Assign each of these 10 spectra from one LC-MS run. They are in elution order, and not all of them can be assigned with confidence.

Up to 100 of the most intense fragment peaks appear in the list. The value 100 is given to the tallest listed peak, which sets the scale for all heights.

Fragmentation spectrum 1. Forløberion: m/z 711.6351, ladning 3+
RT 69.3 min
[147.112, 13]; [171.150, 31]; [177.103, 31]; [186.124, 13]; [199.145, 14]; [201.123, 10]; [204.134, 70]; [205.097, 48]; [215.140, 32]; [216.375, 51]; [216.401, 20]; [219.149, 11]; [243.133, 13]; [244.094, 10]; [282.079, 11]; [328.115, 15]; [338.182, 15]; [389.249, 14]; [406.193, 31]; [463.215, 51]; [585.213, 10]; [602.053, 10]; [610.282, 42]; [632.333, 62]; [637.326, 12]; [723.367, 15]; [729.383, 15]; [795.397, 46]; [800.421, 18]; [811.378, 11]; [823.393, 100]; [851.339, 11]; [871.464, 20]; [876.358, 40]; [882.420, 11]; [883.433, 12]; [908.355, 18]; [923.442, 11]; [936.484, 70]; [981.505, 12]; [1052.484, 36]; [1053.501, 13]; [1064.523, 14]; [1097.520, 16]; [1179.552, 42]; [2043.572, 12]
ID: not identified

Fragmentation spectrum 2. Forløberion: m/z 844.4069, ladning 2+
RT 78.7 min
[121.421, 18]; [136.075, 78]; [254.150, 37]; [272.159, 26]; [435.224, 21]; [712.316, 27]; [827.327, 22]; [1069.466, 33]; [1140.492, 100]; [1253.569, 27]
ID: not identified

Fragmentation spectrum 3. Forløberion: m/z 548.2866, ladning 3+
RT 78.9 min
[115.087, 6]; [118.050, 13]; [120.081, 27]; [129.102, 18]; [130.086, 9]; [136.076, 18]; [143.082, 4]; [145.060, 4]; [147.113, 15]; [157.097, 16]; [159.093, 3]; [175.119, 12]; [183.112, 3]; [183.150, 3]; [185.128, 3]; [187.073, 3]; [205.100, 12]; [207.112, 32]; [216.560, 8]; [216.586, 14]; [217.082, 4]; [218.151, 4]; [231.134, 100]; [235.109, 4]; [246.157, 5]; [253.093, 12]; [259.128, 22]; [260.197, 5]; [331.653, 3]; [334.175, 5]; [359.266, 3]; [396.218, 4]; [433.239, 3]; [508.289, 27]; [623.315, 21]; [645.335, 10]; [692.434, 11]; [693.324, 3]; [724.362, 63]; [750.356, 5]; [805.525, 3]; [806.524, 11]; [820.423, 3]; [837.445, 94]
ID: unidentified

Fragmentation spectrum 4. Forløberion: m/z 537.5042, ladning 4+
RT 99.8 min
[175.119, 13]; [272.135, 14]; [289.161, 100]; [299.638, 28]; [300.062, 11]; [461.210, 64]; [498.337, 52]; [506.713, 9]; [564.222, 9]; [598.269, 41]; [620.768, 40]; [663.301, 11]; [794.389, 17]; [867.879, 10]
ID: LC[Carbamidomethyl]C[Carbamidomethyl]LFKDDAIIEANDGHR
Conf.: low
Peak labels: y5 at 598.269, y5 2+ at 299.638, y1 at 175.119, y12 2+ at 663.301

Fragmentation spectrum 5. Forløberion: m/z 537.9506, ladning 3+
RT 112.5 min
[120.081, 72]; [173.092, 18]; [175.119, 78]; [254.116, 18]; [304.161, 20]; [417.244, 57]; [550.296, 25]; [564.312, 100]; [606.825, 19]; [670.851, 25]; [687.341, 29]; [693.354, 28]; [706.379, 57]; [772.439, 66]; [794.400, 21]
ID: [Gln->pyro-Glu]-QLRGMGVDQALRER
Conf.: low
Peak labels: y1 at 175.119, y6 at 772.439, y2 at 304.161

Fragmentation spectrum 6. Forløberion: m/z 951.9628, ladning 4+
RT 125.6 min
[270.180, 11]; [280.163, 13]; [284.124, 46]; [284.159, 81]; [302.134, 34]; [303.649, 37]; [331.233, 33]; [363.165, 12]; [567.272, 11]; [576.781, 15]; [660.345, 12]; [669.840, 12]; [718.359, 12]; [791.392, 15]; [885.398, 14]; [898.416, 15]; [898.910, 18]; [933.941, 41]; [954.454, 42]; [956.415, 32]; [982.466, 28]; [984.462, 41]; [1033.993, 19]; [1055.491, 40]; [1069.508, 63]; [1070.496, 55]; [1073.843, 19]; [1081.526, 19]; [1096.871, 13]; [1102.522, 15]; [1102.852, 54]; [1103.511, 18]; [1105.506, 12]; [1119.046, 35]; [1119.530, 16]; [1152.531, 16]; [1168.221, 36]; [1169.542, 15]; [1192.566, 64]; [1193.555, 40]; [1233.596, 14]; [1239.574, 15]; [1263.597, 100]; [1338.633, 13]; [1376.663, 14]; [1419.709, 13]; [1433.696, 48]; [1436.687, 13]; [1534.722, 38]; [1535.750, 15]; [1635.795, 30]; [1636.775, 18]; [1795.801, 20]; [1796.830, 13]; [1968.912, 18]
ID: unknown

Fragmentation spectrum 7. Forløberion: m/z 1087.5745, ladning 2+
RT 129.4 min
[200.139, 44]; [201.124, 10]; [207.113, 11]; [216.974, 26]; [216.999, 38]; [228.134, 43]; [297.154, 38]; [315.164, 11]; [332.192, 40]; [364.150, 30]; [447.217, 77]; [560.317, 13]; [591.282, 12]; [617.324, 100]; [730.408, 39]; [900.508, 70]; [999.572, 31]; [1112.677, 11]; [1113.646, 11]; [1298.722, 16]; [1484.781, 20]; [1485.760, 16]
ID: none found

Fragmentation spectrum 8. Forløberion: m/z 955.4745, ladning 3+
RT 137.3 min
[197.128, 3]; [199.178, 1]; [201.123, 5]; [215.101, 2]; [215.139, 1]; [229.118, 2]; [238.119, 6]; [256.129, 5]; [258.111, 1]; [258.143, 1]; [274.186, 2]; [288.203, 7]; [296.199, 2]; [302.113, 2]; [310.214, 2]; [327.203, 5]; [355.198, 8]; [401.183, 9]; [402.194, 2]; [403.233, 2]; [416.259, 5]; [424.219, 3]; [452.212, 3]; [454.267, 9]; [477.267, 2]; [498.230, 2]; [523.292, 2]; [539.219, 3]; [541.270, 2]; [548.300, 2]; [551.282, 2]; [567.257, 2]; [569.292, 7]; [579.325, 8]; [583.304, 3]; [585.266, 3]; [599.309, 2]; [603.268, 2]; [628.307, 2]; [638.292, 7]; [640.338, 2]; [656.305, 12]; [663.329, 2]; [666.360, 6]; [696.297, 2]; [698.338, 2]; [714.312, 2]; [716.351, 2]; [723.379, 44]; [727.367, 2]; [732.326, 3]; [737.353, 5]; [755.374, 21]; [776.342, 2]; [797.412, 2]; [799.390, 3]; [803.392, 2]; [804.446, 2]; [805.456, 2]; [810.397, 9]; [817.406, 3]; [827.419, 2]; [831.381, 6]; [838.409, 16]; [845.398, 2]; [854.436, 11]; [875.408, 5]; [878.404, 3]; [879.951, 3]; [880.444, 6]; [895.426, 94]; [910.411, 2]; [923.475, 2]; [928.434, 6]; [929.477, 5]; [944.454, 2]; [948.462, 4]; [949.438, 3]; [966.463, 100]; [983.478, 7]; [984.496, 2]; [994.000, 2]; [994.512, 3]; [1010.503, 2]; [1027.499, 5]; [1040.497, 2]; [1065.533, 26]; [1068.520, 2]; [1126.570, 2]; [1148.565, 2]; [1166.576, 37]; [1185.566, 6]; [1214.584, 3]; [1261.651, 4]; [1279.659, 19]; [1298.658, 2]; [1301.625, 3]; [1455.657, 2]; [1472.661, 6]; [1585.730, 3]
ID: not identified

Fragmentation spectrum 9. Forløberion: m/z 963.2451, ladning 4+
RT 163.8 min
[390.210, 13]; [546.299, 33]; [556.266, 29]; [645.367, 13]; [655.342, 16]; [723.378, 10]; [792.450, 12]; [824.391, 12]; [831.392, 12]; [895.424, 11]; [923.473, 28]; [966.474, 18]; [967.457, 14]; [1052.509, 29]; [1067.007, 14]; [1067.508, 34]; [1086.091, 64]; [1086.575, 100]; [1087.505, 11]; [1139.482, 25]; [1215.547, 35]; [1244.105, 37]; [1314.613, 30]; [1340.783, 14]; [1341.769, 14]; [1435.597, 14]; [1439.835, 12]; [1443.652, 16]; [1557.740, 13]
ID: not identified
Seems to contain ions of: AVAGEAGVPFFSISGSDFVEMFVGVGASR, charge 3, m/z 964.14; its peaks: y4 at 390.210, y6 at 546.299, y7 at 645.367, b8 at 655.342, y9 at 923.473, y15 at 1557.740

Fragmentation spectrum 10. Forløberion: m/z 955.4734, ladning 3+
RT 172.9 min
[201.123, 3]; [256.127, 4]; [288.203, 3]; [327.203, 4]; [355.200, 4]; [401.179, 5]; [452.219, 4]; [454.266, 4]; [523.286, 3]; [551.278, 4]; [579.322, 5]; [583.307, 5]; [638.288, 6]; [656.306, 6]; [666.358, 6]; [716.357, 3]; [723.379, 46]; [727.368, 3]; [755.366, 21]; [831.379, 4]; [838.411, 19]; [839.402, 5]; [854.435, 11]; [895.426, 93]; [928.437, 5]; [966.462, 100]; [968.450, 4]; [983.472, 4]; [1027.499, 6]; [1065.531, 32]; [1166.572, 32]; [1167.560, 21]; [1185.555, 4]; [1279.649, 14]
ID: unknown

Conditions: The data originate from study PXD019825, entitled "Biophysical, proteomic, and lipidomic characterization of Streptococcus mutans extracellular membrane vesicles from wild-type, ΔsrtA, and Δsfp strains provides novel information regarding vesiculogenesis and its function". The analysed material came from Streptococcus mutans serotype C. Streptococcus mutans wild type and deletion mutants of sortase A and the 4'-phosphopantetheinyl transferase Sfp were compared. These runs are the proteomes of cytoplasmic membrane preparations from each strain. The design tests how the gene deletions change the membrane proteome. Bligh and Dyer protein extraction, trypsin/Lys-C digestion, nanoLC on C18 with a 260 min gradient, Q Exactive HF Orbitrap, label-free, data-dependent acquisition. Conditions of this sample: material: cytoplasmic membrane; medium: Terleckyj defined medium; genotype: sfp deletion. Proteolysis: trypsin. The measurements were made on Q Exactive HF.